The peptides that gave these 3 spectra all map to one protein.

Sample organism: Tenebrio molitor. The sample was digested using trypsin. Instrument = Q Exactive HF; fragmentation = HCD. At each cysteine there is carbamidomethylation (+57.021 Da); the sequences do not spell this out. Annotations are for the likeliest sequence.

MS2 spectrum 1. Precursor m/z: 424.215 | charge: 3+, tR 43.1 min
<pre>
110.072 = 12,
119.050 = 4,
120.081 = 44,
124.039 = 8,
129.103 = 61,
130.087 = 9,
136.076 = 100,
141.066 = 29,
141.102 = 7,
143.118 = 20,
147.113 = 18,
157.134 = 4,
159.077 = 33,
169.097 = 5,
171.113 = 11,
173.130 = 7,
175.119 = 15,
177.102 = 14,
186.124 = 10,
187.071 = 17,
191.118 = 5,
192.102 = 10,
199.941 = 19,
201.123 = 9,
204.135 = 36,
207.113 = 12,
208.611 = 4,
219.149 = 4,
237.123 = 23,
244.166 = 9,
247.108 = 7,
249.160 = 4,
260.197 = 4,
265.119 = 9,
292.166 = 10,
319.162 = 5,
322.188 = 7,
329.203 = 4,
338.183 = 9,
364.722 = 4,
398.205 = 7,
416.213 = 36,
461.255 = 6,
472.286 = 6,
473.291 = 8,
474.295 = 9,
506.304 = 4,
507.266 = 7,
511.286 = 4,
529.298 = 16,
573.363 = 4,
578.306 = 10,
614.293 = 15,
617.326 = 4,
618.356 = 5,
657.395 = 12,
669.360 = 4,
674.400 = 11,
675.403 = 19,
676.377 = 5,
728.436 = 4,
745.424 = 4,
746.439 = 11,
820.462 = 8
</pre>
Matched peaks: 129.103 -> y1-H2O, 130.087 -> y1-NH3, 136.076 -> imm(Y), 147.113 -> y1, 159.077 -> a2, 186.124 -> y2-H2O, 187.071 -> b2, 204.135 -> y2, 208.611 -> y4 2+, 319.162 -> y3, 329.203 -> y6 2+, 398.205 -> y4-H2O, 416.213 -> y4, 461.255 -> y8 2+, 511.286 -> y5-H2O, 529.298 -> y5, 657.395 -> y6, 820.462 -> y7
Potential peptides: {"GEYTYKLPDGK": "very strong"}

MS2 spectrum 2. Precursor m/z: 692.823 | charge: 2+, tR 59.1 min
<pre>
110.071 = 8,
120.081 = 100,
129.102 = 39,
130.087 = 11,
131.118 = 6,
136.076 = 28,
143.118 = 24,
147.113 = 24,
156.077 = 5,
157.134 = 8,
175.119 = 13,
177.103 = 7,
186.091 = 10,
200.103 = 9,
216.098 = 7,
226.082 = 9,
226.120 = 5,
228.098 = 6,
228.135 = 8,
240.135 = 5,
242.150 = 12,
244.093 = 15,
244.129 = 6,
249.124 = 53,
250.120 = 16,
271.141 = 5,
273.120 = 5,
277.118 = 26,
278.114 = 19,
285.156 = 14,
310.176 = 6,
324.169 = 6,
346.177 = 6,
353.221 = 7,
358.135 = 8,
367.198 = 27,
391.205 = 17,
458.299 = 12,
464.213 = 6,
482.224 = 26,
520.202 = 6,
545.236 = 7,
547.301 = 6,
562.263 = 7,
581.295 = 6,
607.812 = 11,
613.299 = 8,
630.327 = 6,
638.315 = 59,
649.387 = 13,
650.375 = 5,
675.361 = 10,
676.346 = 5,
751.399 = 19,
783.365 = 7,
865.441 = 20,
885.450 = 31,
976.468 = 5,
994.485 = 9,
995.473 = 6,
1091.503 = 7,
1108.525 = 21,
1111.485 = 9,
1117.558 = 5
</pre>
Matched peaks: 120.081 -> imm(F), 129.102 -> y1-H2O, 130.087 -> y1-NH3, 136.076 -> imm(Y), 147.113 -> y1, 216.098 -> int EN-CO, 226.082 -> int EN-H2O, 228.135 -> int NI, 244.093 -> int EN, 249.124 -> a2, 277.118 -> b2, 285.156 -> int NIG, 310.176 -> y2, 358.135 -> int NEN, 367.198 -> y3, 464.213 -> y4-H2O, 482.224 -> y4, 520.202 -> b4, 581.295 -> y5, 638.315 -> y6, 751.399 -> y7, 865.441 -> y8, 976.468 -> y9-H2O, 994.485 -> y9, 1091.503 -> y10-NH3, 1108.525 -> y10
Potential peptides: {"FENENIGVDGYK": "very strong"}

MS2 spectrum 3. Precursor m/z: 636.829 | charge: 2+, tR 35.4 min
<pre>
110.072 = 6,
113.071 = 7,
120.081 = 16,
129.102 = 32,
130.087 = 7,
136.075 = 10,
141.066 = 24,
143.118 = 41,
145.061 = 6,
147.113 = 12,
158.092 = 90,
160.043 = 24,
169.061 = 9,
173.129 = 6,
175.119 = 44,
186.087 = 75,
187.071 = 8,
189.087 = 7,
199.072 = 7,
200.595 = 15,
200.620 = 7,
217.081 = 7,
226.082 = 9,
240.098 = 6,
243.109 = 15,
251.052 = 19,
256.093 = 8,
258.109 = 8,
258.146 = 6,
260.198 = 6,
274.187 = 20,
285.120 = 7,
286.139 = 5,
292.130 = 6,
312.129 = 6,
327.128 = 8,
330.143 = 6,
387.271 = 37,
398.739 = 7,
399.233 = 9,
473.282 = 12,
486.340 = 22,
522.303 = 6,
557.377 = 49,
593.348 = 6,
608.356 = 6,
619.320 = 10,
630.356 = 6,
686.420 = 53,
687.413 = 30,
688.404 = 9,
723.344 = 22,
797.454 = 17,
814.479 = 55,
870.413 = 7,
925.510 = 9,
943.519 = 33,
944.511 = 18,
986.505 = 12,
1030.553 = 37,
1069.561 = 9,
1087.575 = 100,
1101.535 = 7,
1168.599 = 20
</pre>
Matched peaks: 145.061 -> int GS, 158.092 -> a2, 169.061 -> b2-NH3, 175.119 -> y1, 186.087 -> b2, 189.087 -> int SE-CO, 199.072 -> int SE-H2O, 217.081 -> int SE, 226.082 -> b3-NH3, 240.098 -> int EQ-H2O, 243.109 -> b3, 258.109 -> int EQ, 274.187 -> y2, 312.129 -> b4-H2O, 330.143 -> b4, 387.271 -> y3, 398.739 -> y7-H2O 2+, 399.233 -> y7-NH3 2+, 486.340 -> y4, 557.377 -> y5, 686.420 -> y6, 797.454 -> y7-NH3, 814.479 -> y7, 925.510 -> y8-H2O, 943.519 -> y8, 1030.553 -> y9, 1069.561 -> y10-H2O, 1087.575 -> y10
Potential peptides: {"NAGSEQEAVIVR": "very strong"}

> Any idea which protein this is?
Uncharacterized protein (GEV33_010524, A0A8J6HDV0).